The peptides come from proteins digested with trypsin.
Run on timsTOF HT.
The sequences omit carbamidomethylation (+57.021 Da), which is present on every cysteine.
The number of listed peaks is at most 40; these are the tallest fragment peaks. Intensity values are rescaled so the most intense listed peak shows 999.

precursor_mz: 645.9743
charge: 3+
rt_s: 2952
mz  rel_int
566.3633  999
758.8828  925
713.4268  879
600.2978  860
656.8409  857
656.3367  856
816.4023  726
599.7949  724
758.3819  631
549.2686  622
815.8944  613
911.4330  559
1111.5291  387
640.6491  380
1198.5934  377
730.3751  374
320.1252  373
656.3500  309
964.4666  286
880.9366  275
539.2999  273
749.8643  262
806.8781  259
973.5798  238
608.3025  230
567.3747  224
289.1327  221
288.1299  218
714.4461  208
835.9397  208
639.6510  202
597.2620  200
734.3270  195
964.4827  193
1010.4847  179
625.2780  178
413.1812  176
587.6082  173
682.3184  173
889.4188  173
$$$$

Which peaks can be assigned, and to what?
539.30 → y4
911.43 → y7 +ENE
549.27 → y9++ +SV
1198.59 → y10 +T
599.79 → y10++
656.34 → y11++ +I
758.38 → y13++ +GF
815.89 → y14++ +D
889.42 → y15++ +F
749.86 → y13-NH3++
806.88 → y14-H2O++
288.13 → b3-H2O
320.13 → int(FDG)
600.30 → y10++ isotope
656.84 → y11++ isotope
758.88 → y13++ isotope
816.40 → y14++ isotope

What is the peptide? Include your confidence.
ASFDGFITSVENEHINR
How sure: 99%

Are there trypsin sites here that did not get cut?
Count: 0.

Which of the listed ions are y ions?
y4, y7, y9, y10, y11, y13, y14 and y15.

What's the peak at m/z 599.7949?
The peak at m/z 599.7949 is assigned to y10++, which represents the last 10 residues (TSVENEHINR), charge 2+.